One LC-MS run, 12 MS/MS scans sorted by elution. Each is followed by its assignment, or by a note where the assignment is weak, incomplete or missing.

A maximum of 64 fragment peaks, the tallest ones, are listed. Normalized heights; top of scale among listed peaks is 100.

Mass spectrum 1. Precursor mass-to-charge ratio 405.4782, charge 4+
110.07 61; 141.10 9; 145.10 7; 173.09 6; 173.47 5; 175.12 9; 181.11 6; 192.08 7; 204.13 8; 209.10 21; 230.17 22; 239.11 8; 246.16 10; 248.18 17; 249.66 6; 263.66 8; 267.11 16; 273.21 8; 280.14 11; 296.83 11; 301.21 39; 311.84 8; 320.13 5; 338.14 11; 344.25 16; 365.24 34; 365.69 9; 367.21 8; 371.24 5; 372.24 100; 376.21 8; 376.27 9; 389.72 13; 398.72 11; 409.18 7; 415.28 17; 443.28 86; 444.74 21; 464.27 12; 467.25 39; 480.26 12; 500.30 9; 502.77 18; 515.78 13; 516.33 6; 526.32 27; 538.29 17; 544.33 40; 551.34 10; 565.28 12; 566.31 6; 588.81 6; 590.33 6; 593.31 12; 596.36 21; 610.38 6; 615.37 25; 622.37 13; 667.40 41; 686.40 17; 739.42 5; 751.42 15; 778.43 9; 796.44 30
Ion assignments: no ion series assigned
Best match: unassigned

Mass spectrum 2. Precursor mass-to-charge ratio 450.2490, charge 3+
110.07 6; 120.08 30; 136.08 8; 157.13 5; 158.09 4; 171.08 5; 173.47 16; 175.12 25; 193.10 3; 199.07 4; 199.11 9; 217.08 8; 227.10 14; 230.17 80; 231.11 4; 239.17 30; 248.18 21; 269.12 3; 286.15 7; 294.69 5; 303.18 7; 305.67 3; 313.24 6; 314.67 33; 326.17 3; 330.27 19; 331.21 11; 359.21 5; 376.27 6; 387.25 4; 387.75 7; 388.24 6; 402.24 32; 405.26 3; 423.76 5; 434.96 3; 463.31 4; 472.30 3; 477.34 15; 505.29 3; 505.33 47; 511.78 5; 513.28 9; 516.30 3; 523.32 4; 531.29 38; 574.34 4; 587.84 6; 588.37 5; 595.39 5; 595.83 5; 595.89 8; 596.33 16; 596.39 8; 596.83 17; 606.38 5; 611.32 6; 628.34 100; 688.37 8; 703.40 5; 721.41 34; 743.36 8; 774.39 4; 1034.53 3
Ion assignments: 120.08 [imm(F)], 158.09 [y1-NH3], 175.12 [y1], 199.07 [TD-H2O internal], 199.11 [PE-CO internal], 217.08 [TD internal], 227.10 [PE internal], 230.17 [intact tag], 286.15 [y2-NH3], 294.69 [b3-H2O^2+], 303.18 [y2], 305.67 [y5-H2O^2+], 314.67 [y5^2+], 326.17 [PEV internal], 330.27 [a1], 402.24 [y3], 477.34 [a2], 505.33 [b2], 513.28 [y4-H2O], 531.29 [y4], 588.37 [b3-H2O], 606.38 [b3], 611.32 [y5-NH3], 628.34 [y5], 703.40 [b4-H2O], 721.41 [b4], 743.36 [y6]
Best match: K(+229.16)FTDPEVQR (prob. 95%)

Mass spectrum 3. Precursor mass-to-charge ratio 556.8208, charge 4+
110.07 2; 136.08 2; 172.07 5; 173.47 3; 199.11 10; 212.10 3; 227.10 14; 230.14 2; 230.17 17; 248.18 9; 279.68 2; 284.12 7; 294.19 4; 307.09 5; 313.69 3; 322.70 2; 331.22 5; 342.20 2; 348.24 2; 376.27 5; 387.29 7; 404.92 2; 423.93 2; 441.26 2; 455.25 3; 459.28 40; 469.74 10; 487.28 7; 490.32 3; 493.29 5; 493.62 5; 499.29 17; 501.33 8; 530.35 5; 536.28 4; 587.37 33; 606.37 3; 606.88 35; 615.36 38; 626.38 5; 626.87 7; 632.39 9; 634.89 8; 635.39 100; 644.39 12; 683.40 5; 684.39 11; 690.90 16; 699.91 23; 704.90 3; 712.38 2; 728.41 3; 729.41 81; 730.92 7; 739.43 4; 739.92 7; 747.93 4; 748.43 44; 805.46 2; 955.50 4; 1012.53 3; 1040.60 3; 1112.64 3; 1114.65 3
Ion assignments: no ion series assigned
Best match: none found

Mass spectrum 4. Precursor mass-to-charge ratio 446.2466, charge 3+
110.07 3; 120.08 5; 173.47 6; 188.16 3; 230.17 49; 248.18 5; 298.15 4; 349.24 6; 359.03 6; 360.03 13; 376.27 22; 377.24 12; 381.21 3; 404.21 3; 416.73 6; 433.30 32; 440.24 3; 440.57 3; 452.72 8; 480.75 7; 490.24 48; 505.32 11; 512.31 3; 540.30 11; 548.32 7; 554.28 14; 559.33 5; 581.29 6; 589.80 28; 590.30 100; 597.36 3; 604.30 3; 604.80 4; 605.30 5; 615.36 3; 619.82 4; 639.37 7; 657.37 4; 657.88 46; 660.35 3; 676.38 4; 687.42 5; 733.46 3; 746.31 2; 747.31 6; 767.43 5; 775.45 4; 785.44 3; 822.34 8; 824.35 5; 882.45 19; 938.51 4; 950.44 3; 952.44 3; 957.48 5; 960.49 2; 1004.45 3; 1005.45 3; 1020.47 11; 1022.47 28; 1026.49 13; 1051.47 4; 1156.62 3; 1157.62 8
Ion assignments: 120.08 [imm(F)], 230.17 [intact tag], 349.24 [a1], 376.27 [y1], 377.24 [b1], 433.30 [y2], 440.24 [prec-H2O^3+], 440.57 [prec-NH3^3+], 480.75 [y6^2+], 512.31 [a2], 540.30 [b2], 639.37 [b3], 767.43 [b4], 960.49 [y6]
Best match: (+229.16)-FYVQDGK(+229.16) with a sodium ion in place of a proton (+21.982 Da); the site is not settled (prob. 90%)

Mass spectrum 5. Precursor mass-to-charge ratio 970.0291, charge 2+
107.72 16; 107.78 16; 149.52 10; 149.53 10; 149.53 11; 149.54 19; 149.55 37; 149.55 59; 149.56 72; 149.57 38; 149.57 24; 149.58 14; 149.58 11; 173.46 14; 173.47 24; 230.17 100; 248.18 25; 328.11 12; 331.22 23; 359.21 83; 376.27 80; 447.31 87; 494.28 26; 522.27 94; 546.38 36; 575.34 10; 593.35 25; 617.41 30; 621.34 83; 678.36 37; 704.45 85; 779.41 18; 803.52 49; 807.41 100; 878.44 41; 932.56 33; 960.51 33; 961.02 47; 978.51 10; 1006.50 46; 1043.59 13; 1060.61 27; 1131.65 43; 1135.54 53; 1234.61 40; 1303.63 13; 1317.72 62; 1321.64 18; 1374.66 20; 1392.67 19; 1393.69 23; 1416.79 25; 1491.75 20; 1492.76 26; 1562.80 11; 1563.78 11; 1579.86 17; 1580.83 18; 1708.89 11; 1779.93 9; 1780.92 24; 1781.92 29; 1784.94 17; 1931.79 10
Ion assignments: 230.17 [intact tag], 331.22 [a1], 359.21 [b1], 376.27 [y1], 447.31 [y2], 494.28 [a2], 522.27 [b2], 546.38 [y3], 593.35 [a3], 617.41 [y4], 621.34 [b3], 678.36 [b4], 704.45 [y5], 779.41 [a5], 803.52 [y6], 807.41 [b5], 878.44 [b6], 932.56 [y7], 961.02 [prec-NH3^2+], 978.51 [a7], 1006.50 [b7], 1043.59 [y8-NH3], 1060.61 [y8], 1131.65 [y9], 1135.54 [b8], 1234.61 [b9], 1303.63 [b10-H2O], 1317.72 [y11], 1321.64 [b10], 1374.66 [b11-H2O], 1392.67 [b11], 1393.69 [b11 M+1], 1416.79 [y12], 1491.75 [b12], 1492.76 [b12 M+1], 1579.86 [y13]
Best match: (+229.16)-EYVGEAQEVSAVAK(+229.16) via the M+1 peak (prob. 99%)

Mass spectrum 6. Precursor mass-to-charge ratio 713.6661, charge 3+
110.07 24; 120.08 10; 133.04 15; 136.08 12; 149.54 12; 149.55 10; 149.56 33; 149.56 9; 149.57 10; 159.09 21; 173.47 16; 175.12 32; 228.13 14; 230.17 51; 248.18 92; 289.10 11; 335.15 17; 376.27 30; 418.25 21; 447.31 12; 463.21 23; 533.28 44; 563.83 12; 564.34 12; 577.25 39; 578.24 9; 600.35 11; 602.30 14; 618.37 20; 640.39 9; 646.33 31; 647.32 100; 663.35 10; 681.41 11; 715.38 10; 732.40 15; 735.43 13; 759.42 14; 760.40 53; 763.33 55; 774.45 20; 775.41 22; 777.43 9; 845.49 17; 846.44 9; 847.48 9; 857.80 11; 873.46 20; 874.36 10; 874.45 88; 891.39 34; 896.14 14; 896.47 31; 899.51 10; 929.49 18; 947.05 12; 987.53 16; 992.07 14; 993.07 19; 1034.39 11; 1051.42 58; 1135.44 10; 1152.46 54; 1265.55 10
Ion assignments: 133.04 [imm(C(cam))], 159.09 [imm(W)], 175.12 [y1], 228.13 [NL internal], 230.17 [intact tag], 289.10 [C(+57.02)Q internal], 335.15 [y2], 418.25 [b2], 463.21 [y3], 533.28 [b3], 577.25 [y4], 647.32 [b4], 732.40 [a5], 760.40 [b5], 763.33 [y5], 874.36 [y6-NH3], 874.45 [b6], 891.39 [y6], 987.53 [b7], 1034.39 [y7-NH3], 1051.42 [y7], 1135.44 [y8-NH3], 1152.46 [y8], 1265.55 [y9]
Best match: (+229.16)-STN(+0.98)NLNLTC(+57.02)QWNQC(+57.02)R (prob. 98%)

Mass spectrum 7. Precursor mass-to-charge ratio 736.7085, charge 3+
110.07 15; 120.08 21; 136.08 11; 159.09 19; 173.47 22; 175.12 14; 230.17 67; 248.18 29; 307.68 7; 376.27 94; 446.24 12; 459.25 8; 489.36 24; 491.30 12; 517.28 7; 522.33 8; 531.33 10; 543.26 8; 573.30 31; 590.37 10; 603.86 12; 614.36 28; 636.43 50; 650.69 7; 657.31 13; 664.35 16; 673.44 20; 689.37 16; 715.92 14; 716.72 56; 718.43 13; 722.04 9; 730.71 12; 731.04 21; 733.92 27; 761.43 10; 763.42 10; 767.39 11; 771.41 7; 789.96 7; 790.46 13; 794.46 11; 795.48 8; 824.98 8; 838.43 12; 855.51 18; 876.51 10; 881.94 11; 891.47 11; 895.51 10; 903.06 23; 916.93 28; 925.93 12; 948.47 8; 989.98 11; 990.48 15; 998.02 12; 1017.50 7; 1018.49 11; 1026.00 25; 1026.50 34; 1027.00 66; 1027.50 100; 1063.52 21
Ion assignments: 120.08 [imm(F)], 230.17 [intact tag], 376.27 [y1], 446.24 [b2], 491.30 [y2], 517.28 [b3], 573.30 [y8^2+], 590.37 [y3], 664.35 [b4], 730.71 [prec-H2O^3+], 731.04 [prec-H2O^3+ M+1], 763.42 [b5], 794.46 [y5], 881.94 [y14^2+], 891.47 [b6], 895.51 [y6], 1063.52 [b8]
Best match: (+229.16)-SEAFVQGDVETGFVDK(+229.16) and a sodium ion in place of a proton (+21.982 Da), position not fixed by the fragments (prob. 90%)

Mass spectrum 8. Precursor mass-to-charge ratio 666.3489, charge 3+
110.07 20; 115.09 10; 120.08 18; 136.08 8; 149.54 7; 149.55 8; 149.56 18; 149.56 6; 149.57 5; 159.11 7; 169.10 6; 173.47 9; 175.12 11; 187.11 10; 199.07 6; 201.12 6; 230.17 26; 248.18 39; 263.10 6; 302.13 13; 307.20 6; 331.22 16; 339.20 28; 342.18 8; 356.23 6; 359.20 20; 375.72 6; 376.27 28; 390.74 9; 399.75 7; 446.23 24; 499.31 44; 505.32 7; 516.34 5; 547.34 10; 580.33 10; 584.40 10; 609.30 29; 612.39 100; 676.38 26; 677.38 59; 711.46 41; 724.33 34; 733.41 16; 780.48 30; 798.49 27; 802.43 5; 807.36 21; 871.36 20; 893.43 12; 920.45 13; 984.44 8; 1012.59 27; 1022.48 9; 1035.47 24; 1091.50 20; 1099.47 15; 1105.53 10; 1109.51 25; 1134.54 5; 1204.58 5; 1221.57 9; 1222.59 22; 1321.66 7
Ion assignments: 136.08 [imm(Y)], 159.11 [VS-CO internal], 169.10 [PA internal], 175.12 [y1], 187.11 [VS internal], 230.17 [intact tag], 302.13 [SVD internal], 331.22 [b1], 342.18 [y3-NH3], 359.20 [y3], 446.23 [y4], 499.31 [b3], 584.40 [a4], 609.30 [y5], 612.39 [b4], 711.46 [b5], 724.33 [y6], 780.48 [b6-H2O], 798.49 [b6], 807.36 [y7-CH4SO], 871.36 [y7], 920.45 [y8-CH4SO], 984.44 [y8], 1012.59 [b8], 1035.47 [y9-CH4SO], 1099.47 [y9], 1134.54 [y10-CH4SO], 1221.57 [y11-CH4SO]
Best match: (+229.16)-TPALVSVDLM(+15.99)DYSPSR via the M+1 peak (prob. 99%)

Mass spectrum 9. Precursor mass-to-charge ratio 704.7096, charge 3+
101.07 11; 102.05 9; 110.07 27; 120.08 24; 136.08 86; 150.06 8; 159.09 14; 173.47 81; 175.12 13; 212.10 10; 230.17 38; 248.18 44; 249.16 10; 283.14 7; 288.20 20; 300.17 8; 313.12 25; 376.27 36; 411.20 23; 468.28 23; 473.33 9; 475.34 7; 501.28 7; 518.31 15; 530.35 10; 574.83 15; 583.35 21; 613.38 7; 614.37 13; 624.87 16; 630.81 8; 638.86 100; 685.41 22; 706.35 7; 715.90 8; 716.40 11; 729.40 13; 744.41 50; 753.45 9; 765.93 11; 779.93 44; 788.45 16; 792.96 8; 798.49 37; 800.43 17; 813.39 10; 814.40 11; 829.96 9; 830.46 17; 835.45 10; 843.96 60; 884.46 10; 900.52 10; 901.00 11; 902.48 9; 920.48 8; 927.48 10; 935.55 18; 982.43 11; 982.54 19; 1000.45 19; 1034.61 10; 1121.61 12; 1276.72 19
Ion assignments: 101.07 [imm(Q)], 102.05 [imm(E)], 110.07 [imm(H)], 136.08 [imm(Y)], 150.06 [y1], 212.10 [PGG internal], 230.17 [intact tag], 283.14 [GQP internal], 313.12 [y2], 411.20 [PGGAQ internal], 468.28 [b7^2+], 501.28 [b3], 574.83 [b10^2+], 614.37 [b4], 638.86 [b11^2+], 685.41 [b5], 715.90 [b13^2+], 716.40 [b13^2+ M+1], 744.41 [b14^2+], 779.93 [b15^2+], 798.49 [b6], 835.45 [b16-NH3^2+], 843.96 [b16^2+], 935.55 [b7], 1034.61 [b8], 1276.72 [b11]
Best match: (+229.16)-AEAIALHVGGQPGGAQLYM (prob. 99%)

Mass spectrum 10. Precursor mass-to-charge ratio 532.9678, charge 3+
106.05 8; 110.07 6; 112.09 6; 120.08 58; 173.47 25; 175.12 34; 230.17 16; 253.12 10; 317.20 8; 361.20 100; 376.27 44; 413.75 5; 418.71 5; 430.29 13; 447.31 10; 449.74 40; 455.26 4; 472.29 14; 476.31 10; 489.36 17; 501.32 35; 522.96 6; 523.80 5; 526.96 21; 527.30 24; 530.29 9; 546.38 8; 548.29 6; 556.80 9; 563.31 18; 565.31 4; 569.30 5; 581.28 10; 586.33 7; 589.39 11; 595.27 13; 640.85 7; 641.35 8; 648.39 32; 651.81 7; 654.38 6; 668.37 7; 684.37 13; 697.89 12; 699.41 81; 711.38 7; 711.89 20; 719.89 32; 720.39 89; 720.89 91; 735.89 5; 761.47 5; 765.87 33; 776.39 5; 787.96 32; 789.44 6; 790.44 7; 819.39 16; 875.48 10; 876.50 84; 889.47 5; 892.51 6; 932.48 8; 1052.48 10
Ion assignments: 112.09 [imm(R-NH3)], 120.08 [imm(F)], 175.12 [y1], 230.17 [intact tag], 317.20 [b1], 418.71 [y7^2+], 430.29 [b2], 455.26 [y4-NH3], 472.29 [y4], 501.32 [b3], 526.96 [prec-H2O^3+], 527.30 [prec-H2O^3+ M+1], 569.30 [y5-NH3], 586.33 [y5], 640.85 [y11^2+], 641.35 [y11^2+ M+1], 648.39 [b4], 699.41 [y6], 761.47 [b5], 819.39 [y7-NH3], 932.48 [y8-NH3]
Best match: (+229.16)-SLAFLDINPLSR + a sodium ion in place of a proton (+21.982 Da) (site open) (prob. 90%)

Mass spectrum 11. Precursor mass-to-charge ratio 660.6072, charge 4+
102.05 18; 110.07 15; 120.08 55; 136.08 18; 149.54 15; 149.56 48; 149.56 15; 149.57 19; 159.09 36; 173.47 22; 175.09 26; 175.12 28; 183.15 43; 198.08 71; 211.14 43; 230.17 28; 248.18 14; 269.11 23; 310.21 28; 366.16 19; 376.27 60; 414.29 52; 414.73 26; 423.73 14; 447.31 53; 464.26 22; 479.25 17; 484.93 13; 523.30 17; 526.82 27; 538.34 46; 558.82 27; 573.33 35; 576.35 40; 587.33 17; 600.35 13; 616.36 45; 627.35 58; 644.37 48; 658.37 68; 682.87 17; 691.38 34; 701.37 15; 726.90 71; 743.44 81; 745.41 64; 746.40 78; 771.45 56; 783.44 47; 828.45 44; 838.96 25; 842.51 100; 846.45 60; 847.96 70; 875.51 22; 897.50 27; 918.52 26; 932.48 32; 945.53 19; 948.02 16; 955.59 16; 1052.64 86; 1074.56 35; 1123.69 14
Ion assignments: 102.05 [imm(E)], 120.08 [imm(F)], 230.17 [intact tag], 376.27 [y1], 447.31 [y2], 576.35 [y3], 587.33 [b5], 658.37 [b6], 771.45 [b7], 875.51 [y6], 918.52 [b8]
Best match: (+229.16)-GAAGTALFFEDQEVVEGLQ(+0.98)AK(+229.16) (prob. 80%) / (+229.16)-GAAGTALFFEDQEVVEGLQAK(+229.16) via the M+1 peak (prob. 10%)
Either deamidation, or the instrument picked a heavier isotope.

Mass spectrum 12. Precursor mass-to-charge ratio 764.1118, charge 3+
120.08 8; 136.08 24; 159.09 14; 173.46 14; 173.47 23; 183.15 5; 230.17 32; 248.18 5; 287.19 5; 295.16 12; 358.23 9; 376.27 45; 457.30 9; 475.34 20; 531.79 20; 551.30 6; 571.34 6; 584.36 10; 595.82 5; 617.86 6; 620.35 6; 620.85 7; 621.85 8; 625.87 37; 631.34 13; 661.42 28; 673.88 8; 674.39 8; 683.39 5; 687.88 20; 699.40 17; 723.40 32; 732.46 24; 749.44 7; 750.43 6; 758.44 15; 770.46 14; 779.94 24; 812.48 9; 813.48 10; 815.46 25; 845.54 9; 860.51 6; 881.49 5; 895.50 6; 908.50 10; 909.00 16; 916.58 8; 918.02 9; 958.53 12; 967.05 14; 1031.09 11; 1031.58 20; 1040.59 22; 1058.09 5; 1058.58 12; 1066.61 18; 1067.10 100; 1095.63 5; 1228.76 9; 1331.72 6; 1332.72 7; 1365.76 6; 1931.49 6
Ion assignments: 159.09 [imm(W)], 230.17 [intact tag], 287.19 [b1], 358.23 [b2], 376.27 [y1], 457.30 [b3], 475.34 [y2], 571.34 [b4], 661.42 [y3], 674.39 [y10-H2O^2+], 683.39 [y10^2+], 699.40 [b6], 732.46 [y4], 758.44 [prec-NH3^3+], 812.48 [b7], 845.54 [y5], 860.51 [y14^2+], 909.00 [y15-NH3^2+], 916.58 [y6], 958.53 [y16-NH3^2+], 967.05 [y16^2+], 1228.76 [y9], 1365.76 [y10]
Best match: (+229.16)-GAVNAGLLDQALALAWVK(+229.16) with a sodium ion in place of a proton (+21.982 Da); the site is not settled (prob. 90%)

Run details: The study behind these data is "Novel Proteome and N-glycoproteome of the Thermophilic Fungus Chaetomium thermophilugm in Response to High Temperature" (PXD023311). The analysed material came from Thermochaetoides thermophila. Experimental condition: strain: CGMCC 3.17990; material: mycelium; medium: CCM medium; time: 3 days growth; temperature: 30, 50 and 55 °C mixed in one TMT set; fraction: 8. Peptides were produced with trypsin as the protease. The peptide ions were fragmented by HCD; the mass spectrometer was Q Exactive Plus.